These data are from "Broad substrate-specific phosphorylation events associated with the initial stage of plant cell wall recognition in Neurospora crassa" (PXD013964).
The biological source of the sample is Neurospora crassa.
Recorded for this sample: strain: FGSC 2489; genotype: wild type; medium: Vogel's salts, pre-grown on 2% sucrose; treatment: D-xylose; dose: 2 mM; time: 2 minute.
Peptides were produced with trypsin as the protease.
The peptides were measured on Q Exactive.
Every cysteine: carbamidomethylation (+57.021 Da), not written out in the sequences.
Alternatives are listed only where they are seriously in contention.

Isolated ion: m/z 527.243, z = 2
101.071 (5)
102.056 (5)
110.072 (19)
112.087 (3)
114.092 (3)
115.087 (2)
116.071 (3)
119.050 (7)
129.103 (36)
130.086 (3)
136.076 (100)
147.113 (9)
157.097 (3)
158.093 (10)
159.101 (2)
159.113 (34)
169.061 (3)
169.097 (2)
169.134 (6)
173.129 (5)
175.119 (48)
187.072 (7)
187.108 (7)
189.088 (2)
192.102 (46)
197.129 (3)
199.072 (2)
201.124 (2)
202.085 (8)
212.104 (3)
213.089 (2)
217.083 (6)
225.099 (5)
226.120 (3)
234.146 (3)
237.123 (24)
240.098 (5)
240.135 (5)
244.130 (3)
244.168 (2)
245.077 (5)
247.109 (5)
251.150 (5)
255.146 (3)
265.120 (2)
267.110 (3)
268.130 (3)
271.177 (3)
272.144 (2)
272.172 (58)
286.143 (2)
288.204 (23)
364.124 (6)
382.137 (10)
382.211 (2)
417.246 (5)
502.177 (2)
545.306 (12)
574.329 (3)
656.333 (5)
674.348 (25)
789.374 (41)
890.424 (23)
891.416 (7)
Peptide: YTDEQEIR
Match confidence: very high, 99%
Formula: C44H68N12O18; Matched intensity: 51%; Protein match: isopentenyl-diphosphate Delta-isomerase (NCU07719, Q7S8S0); Location: 245-252; Order not shown by the fragments: none
Peaks accounted for: 175.12 -> y1, 288.20 -> y2, 417.25 -> y3, 545.31 -> y4, 674.35 -> y5, 789.37 -> y6, 890.42 -> y7, 265.12 -> b2, 158.09 -> y1-NH3, 271.18 -> y2-NH3, 656.33 -> y5-H2O, 247.11 -> b2-H2O, 237.12 -> a2, 189.09 -> int(TD-CO), 199.07 -> int(TD-H2O), 217.08 -> int(TD), 245.08 -> int(DE), 502.18 -> int(DEQE), 101.07 -> immonium Q, 102.06 -> immonium E, 112.09 -> immonium R-NH3, 136.08 -> immonium Y